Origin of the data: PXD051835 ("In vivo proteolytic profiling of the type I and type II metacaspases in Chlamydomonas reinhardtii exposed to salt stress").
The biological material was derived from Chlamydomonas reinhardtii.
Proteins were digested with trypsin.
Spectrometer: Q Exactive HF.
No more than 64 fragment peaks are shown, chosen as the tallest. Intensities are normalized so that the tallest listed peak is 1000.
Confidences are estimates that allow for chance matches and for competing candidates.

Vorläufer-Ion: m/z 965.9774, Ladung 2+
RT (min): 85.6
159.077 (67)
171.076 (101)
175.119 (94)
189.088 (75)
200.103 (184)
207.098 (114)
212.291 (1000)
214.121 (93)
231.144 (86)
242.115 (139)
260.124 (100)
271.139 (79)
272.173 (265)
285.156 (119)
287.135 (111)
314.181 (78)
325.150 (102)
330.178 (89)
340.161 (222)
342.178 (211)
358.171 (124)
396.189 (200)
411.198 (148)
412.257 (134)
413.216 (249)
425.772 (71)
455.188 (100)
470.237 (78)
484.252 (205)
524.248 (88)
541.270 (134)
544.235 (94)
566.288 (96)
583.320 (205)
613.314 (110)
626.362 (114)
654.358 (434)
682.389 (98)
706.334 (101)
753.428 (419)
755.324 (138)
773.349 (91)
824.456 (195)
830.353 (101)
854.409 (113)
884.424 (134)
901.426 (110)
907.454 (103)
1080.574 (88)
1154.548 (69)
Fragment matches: 189.088 -> y2-H2O | 200.103 -> int AAG | 207.098 -> y2 | 214.121 -> b3 | 260.124 -> y3-H2O | 271.139 -> int AAQ | 285.156 -> int VAGG | 287.135 -> int AGTG | 314.181 -> a4 | 325.150 -> b4-NH3 | 342.178 -> b4 | 396.189 -> b5-NH3 | 413.216 -> b5 | 484.252 -> b6 | 524.248 -> b7-NH3 | 541.270 -> b7 | 626.362 -> a8 | 654.358 -> b8 | 706.334 -> y9 | 753.428 -> b9 | 824.456 -> b10
Candidate: AAAQAAGLVAGGSEAAAGTGAAST 0.90
Calculated monoisotopic mass: 1929.9392 Da | Error: +0.5 ppm | Bonds covered: 10 of 23 | Source protein: Uncharacterized protein (CHLRE_06g283350v5, A0A2K3DPT3) | Position in protein: 109-132 | Taxon: Chlamydomonas reinhardtii | Measured neutral mass: 1929.940 Da | Termini: one end was not made by the enzyme | Residues the ladder does not order: G11-A15, A16-A22, S23-T24